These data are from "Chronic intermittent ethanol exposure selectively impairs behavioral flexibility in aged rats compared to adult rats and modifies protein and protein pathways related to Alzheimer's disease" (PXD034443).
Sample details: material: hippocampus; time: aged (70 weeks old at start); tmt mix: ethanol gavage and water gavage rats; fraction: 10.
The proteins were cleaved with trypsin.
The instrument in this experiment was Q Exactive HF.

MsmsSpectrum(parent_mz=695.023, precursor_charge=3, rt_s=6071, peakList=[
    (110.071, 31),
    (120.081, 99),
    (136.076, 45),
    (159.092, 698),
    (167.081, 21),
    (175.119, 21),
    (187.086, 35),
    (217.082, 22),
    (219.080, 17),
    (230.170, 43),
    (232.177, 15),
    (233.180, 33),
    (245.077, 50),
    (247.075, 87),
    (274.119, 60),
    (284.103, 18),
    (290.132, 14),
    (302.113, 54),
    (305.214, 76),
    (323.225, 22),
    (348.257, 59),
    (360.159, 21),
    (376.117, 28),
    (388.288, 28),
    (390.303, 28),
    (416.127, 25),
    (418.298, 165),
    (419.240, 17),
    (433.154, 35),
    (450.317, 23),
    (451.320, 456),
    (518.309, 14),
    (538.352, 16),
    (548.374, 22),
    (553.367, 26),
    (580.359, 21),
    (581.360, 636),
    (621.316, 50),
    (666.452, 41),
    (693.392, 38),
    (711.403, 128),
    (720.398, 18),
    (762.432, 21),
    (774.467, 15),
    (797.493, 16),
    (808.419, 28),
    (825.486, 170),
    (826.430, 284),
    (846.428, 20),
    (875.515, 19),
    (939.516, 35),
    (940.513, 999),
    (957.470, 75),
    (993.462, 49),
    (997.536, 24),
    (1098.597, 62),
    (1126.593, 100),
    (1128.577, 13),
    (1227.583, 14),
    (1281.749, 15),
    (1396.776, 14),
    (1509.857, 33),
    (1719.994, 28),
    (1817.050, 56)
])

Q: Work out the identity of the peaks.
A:
ion	m/z
y1	451.320
y3	711.403
y4	826.430
y5	957.470
b1	418.298
b2	581.360
b4	825.486
b5	940.513
b6	1126.593
y3-H2O	693.392
y4-H2O	808.419
a1	390.303
a2	553.367
a3	666.452
a4	797.493
a6	1098.597
internal DE-CO	217.082
internal MD-CO	219.080
internal DE	245.077
internal MD	247.075
internal DW-CO	274.119
internal DW	302.113
internal IMD	360.159
internal MDE	376.117
internal MDW	433.154
Y immonium	136.076
W immonium	159.092
intact tag	305.214

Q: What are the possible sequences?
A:
* (tmtpro)-LYIMDWMDEMK(tmtpro) - secure

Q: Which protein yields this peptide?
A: Spectrin beta chain (Sptbn1, A6JQC5), residues 538 to 548.

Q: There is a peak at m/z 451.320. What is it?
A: Assignment for m/z 451.320: y1, i.e. the last residue (K), charge 1+.